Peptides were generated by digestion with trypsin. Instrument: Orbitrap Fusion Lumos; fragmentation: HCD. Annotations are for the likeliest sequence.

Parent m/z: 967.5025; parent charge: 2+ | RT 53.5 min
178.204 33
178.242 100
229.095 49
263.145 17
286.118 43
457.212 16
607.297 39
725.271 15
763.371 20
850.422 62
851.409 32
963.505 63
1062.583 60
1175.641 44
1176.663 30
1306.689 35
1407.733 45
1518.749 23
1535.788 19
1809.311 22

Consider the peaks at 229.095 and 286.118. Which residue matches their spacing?
Gap of 57.023 observed, consistent with residue mass 57.021 for glycine (G).

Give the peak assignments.
b2+ (229.095), b3+ (286.118), y5+ (607.297), y7+ (763.371), y8+ (850.422), y9+ (963.505), y10+ (1062.583), y11+ (1175.641), y12+ (1306.689), y13+ (1407.733), y14-NH3+ (1518.749), y14+ (1535.788)

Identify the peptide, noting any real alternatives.
NNGLQTMLVLSGVTTEEK, confident, 99%